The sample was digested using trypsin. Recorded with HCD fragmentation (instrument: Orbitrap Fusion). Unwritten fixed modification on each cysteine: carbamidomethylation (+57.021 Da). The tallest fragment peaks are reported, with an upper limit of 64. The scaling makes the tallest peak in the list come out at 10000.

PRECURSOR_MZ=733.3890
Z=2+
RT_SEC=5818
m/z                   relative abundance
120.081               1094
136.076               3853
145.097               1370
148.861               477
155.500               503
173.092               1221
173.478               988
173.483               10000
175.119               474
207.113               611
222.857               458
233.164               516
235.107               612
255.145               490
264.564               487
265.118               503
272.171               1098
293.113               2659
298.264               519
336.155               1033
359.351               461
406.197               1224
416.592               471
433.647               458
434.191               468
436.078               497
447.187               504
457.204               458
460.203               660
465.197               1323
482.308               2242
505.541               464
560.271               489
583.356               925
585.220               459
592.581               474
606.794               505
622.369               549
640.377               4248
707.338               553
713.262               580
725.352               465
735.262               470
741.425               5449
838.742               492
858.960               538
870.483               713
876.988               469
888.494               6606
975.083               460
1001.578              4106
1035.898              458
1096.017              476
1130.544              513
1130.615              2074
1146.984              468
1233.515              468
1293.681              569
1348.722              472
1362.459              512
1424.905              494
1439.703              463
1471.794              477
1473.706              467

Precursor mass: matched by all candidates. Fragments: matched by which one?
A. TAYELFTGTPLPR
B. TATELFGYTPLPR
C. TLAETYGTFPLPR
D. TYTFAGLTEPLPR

TAYELFTGTPLPR, option A. Matches among the b and y ions: 14 for A, 6 for B, 3 for C and 4 for D.

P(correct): 99%
Labelled peaks: y1+ +R at 175.119, y2+ +P at 272.171, y4+ +PL at 482.308, y5+ +T at 583.356, y6+ +G at 640.377, y7+ +T at 741.425, y8+ +F at 888.494, y9+ +L at 1001.578, y10+ +E at 1130.615, y11+ +Y at 1293.681, b2+ +TA at 173.092, b3+ +Y at 336.155, b4+ +E at 465.197, b6+ +LF at 725.352, y2-NH3+ at 255.145, y6-H2O+ at 622.369, y8-H2O+ at 870.483, b4-H2O+ at 447.187, b5-H2O+ at 560.271, b6-H2O+ at 707.338, a2+ at 145.097, int(AY-CO) at 207.113, int(AY) at 235.107, int(YE-CO) at 265.118, int(YE) at 293.113, int(YEL) at 406.197, immonium F at 120.081, immonium Y at 136.076